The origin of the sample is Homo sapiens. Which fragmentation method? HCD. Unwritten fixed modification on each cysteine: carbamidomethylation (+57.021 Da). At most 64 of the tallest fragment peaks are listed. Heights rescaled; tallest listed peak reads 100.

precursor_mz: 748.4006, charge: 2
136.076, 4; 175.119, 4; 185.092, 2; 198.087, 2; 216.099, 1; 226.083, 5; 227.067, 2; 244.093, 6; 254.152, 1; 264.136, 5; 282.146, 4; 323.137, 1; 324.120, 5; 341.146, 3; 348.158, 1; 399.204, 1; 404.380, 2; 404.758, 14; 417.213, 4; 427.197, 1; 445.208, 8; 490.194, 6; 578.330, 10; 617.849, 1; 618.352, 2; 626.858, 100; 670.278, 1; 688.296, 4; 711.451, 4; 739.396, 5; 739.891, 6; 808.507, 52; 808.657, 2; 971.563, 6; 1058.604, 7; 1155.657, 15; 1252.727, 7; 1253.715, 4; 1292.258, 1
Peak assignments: 175.119 y1; 711.451 y6; 808.507 y7; 404.758 y7(2+); 971.563 y8; 1058.604 y9; 1155.657 y10; 578.330 y10(2+); 626.858 y11(2+); 244.093 b2; 341.146 b3; 688.296 b6; 617.849 y11-H2O(2+); 618.352 y11-NH3(2+); 226.083 b2-H2O; 227.067 b2-NH3; 323.137 b3-H2O; 324.120 b3-NH3; 670.278 b6-H2O; 216.099 a2; 739.396 precursor-H2O(2+); 739.891 precursor-NH3(2+); 185.092 internal PS; 264.136 internal PPS-H2O; 282.146 internal PPS; 348.158 internal PSY; 445.208 internal PPSY; 136.076 Imm-Y
Putative peptide: QDPPSYPPVQVIR
Certainty: confident
Elemental formula: C68H106N18O20; Precursor error: +2.4 ppm; Share of listed intensity explained: 90%; Bonds covered: 7 of 12; Protein match: Transmembrane protein 44 (TMEM44, Q2T9K0); Organism: Homo sapiens; Observed mass: 1494.787 Da; Order taken from the database: Q1-D2, P8-I12